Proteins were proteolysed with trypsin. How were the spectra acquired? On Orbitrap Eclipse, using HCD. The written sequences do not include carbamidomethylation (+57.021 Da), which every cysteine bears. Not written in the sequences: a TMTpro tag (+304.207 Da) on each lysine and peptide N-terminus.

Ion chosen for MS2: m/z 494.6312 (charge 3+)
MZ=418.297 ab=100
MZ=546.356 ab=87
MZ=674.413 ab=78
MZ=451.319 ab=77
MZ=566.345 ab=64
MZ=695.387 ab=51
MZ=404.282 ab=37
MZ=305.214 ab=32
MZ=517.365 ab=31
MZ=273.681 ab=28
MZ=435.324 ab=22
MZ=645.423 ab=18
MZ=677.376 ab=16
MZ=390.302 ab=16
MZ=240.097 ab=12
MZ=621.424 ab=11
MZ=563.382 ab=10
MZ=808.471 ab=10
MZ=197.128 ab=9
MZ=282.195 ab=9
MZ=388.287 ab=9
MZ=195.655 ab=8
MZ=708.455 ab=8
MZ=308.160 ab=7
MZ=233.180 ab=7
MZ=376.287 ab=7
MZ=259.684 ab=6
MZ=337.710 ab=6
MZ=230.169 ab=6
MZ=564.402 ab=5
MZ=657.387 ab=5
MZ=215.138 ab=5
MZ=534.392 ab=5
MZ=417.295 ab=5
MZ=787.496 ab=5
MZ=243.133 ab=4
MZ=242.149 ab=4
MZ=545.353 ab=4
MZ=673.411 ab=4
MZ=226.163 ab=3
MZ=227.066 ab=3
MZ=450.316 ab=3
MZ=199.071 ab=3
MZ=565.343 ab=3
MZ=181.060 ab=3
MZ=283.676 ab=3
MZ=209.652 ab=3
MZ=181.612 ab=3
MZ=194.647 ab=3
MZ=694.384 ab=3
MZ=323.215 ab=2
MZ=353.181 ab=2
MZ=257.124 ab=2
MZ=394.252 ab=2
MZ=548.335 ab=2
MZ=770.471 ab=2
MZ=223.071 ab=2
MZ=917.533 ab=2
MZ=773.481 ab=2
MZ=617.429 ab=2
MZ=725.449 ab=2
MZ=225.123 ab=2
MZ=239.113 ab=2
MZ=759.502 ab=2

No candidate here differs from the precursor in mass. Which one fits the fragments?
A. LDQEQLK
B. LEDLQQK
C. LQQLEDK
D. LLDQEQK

C, LQQLEDK.

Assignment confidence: 0.99
Ions assigned: y(1) 451.319, y(1)++ 226.163, y(2) 566.345, y(2)++ 283.676, y(3) 695.387, y(4) 808.471, b(1) 418.297, b(2) 546.356, b(3) 674.413, b(4) 787.496, y(2)-H2O 548.335, y(3)-H2O 677.376, b(3)-NH3 657.387, b(4)-NH3 770.471, a(1) 390.302, a(4) 759.502, internal-LE-CO 215.138, internal-LE-H2O 225.123, internal-QL 242.149, internal-LE 243.133, internal-QQ 257.124, cleaved tag 305.214